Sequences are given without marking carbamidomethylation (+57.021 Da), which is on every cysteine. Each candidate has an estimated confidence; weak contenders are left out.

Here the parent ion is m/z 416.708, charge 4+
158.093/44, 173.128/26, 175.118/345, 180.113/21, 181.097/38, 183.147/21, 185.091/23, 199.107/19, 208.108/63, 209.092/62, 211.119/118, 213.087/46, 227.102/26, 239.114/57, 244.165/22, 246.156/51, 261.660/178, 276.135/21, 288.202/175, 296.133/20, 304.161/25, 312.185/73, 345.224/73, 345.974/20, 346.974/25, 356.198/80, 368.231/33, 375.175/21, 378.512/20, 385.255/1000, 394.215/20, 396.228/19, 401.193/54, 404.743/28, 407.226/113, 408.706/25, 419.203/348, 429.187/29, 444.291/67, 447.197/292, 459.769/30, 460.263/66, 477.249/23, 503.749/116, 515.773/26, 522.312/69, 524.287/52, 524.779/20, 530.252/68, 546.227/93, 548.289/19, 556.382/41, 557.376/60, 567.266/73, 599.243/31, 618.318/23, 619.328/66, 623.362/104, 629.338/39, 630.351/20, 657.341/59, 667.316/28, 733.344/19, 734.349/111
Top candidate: GTHTSDEQNHLVVAR
Match confidence: confident, 99%
PTMs: none
Calculated mass: 1662.8074 Da
Explained intensity: 18%
Bonds covered: 8 of 14
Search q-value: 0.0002
Peptide ends: one end was not made by the enzyme
Fragment annotation: 158.09 (y1-NH3), 175.12 (y1), 246.16 (y2), 296.13 (b3), 345.22 (y3), 396.23 (y7-NH3 2+), 404.74 (y7 2+), 444.29 (y4), 460.26 (y8-NH3 2+), 524.29 (y9-H2O 2+), 524.78 (y9-NH3 2+), 557.38 (y5), 599.24 (b6)

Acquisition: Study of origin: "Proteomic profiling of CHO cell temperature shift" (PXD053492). The specimen is from Cricetulus griseus. Conditions of this sample: strain: CHO-K1 (monoclonal antibody producing); material: cells; medium: SFM-II; treatment: temperature shift to 31 °C. Enzyme used for proteolysis: trypsin. Note that the data were acquired on Orbitrap Eclipse with HCD fragmentation.